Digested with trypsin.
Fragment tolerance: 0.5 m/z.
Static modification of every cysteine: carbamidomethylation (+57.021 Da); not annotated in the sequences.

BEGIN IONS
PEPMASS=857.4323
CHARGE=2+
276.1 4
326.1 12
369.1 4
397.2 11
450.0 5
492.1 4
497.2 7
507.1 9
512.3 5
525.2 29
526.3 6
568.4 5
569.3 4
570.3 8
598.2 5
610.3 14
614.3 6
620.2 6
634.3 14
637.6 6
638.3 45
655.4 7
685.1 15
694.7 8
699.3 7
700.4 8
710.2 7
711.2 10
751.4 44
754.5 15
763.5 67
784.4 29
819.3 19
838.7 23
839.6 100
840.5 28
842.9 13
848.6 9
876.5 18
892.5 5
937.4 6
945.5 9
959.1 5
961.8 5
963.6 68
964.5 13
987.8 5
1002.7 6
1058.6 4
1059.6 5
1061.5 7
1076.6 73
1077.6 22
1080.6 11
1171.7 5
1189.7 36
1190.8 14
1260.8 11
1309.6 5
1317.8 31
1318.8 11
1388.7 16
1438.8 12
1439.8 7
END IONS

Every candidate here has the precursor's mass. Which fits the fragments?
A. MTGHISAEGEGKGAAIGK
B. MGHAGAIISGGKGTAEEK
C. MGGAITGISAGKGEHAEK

The answer is B, MGHAGAIISGGKGTAEEK. Ion types: b and y; matched: 3 for A, 25 for B and 6 for C.

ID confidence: 99%
Fragment matches: y2 276.1, y6 634.3, y8 819.3, y9 876.5, y10 963.6, y11 1076.6, y12 1189.7, y13 1260.8, y14 1317.8, y15 1388.7, y16²⁺ 763.5, b3 326.1, b4 397.2, b6 525.2, b7 638.3, b8 751.4, b12 1080.6, b15 1309.6, b15²⁺ 655.4, b16 1438.8, b17²⁺ 784.4, y10-H2O 945.5, y11-H2O 1058.6, y11-NH3 1059.6, y12-H2O 1171.7, y16-H2O²⁺ 754.5, b6-H2O 507.1, b7-H2O 620.2, a4 369.1, a6 497.2, a7 610.3, prec-H2O²⁺ 848.6, b6 isotope 526.3, y10 isotope 964.5, y11 isotope 1077.6, y12 isotope 1190.8, y14 isotope 1318.8, b16 isotope 1439.8